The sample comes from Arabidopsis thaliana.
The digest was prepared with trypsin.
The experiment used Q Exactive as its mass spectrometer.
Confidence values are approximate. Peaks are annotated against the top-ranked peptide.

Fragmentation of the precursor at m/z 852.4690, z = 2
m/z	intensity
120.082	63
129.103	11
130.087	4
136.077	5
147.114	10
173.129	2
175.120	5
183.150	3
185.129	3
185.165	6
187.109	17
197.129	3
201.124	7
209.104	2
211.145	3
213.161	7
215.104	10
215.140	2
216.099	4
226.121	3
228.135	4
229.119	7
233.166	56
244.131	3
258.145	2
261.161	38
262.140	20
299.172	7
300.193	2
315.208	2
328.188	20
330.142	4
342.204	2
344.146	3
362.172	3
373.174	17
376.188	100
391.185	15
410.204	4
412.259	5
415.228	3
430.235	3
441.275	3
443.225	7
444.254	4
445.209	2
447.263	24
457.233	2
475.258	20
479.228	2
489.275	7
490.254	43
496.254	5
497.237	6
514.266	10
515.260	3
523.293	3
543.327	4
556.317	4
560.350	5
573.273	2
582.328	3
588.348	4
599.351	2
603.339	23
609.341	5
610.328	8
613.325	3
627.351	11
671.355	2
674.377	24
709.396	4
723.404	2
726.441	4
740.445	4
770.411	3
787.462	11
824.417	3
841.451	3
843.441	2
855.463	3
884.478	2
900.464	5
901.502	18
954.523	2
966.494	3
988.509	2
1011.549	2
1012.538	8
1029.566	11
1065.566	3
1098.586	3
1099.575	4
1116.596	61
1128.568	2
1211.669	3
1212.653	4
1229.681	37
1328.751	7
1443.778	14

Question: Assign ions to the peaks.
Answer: 147.114 = y1+ | 262.140 = y2+ | 391.185 = y3+ | 490.254 = y4+ | 603.339 = y5+ | 674.377 = y6+ | 787.462 = y7+ | 901.502 = y8+ | 1029.566 = y9+ | 1116.596 = y10+ | 1229.681 = y11+ | 1328.751 = y12+ | 1443.778 = y13+ | 261.161 = b2+ | 376.188 = b3+ | 475.258 = b4+ | 588.348 = b5+ | 129.103 = y1-H2O+ | 130.087 = y1-NH3+ | 244.131 = y2-H2O+ | 373.174 = y3-H2O+ | 884.478 = y8-NH3+ | 1011.549 = y9-H2O+ | 1098.586 = y10-H2O+ | 1099.575 = y10-NH3+ | 1211.669 = y11-H2O+ | 1212.653 = y11-NH3+ | 233.166 = a2+ | 447.263 = a4+ | 560.350 = a5+ | 173.129 = int(LS-CO) | 185.129 = int(LA) | 185.165 = int(VL-CO) | 187.109 = int(DV-CO) | 201.124 = int(LS) | 213.161 = int(VL) | 215.104 = int(DV) | 216.099 = int(SQ) | 228.135 = int(NL) | 229.119 = int(LD) | 299.172 = int(NLA) | 300.193 = int(VLS) | 328.188 = int(LDV) | 330.142 = int(SQN) | 342.204 = int(IVE) | 344.146 = int(VED) | 412.259 = int(NLAI) | 441.275 = int(LDVL) | 443.225 = int(LSQN) | 457.233 = int(IVED) | 120.082 = imm F

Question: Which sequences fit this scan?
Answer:
1. FLDVLSQNLAIVEDK (confidence 99%)

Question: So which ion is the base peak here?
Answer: The identity of the m/z 376.188 peak is b3+: the first 3 residues (FLD), charge 1+.